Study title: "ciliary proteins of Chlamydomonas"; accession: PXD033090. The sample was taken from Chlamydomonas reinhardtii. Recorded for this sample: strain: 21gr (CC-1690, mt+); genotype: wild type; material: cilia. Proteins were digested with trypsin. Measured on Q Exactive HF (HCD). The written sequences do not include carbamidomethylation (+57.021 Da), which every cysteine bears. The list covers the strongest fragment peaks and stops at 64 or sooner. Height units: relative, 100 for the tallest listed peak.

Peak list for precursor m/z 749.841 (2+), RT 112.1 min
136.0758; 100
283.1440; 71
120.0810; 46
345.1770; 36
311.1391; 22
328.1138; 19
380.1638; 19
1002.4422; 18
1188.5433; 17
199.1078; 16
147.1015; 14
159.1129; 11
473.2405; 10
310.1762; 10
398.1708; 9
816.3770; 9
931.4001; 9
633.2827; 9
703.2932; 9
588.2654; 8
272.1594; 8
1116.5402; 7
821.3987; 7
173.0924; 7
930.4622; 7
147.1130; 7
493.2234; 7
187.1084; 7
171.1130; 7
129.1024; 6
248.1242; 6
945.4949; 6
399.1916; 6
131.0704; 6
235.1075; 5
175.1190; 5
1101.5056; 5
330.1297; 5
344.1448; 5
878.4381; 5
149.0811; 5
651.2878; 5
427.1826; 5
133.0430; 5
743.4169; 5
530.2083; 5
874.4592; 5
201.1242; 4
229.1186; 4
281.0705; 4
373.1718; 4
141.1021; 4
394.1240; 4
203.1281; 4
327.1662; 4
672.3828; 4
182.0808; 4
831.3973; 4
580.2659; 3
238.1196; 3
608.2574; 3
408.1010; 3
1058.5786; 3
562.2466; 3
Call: YFSVADIDDYYK (secure)
Modifications: none
Monoisotopic mass: 1497.6664 Da
Measured neutral mass: 1497.667 Da
Order taken from the database: Y1-F2
Ions assigned:
- 136.0758: Y immonium
- 283.1440: a2
- 120.0810: F immonium
- 311.1391: b2
- 380.1638: b3-H2O
- 1002.4422: y8
- 1188.5433: y10
- 159.1129: internal SV-CO
- 473.2405: y3
- 310.1762: y2
- 398.1708: b3
- 816.3770: y6
- 931.4001: y7
- 703.2932: y5
- 588.2654: y4
- 147.1130: y1
- 187.1084: internal SV
- 171.1130: internal VA
- 129.1024: y1-H2O
- 235.1075: internal FS
- 1101.5056: y9
- 344.1448: internal DID
- 201.1242: internal DI-CO
- 229.1186: internal DI
- 373.1718: internal SVAD
- 394.1240: internal DDY